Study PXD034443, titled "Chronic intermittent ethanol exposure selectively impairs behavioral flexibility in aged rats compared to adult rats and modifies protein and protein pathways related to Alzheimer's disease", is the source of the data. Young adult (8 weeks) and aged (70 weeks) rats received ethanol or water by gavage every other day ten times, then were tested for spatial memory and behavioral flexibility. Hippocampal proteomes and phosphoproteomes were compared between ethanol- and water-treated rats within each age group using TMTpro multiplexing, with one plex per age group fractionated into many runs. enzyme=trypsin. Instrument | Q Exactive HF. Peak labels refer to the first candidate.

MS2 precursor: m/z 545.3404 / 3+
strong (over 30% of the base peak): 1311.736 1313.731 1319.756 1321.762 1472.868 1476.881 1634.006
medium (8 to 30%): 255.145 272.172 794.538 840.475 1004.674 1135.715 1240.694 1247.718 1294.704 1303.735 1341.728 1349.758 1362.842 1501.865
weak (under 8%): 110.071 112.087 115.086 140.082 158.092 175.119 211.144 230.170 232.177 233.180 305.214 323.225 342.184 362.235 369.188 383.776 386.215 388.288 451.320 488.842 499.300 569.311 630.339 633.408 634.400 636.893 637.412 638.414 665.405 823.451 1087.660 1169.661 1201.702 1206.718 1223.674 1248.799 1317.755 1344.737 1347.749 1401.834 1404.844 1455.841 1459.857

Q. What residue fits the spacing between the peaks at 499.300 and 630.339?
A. Here the gap is 131.039, a match for methionine (M) with its residue mass of 131.040.

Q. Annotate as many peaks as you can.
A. prec 1634.006; y7 840.475; b5 1135.715; y2-NH3 255.145; b4 1004.674; y2 272.172; b7 1362.842; b2 794.538; b6 1248.799; y3-NH3 369.188; y1 175.119; cleaved tag 305.214; y5 630.339; b1 362.235; y4 499.300; y3 386.215; y1-NH3 158.092; y7-NH3 823.451; y8++ 636.893; Imm-R-NH3 112.087

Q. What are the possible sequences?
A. (tmtpro)-GK(tmtpro)PLMLNPR
Probability correct: 99%

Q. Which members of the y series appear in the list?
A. y1, y2, y3, y4, y5, y7 and y8.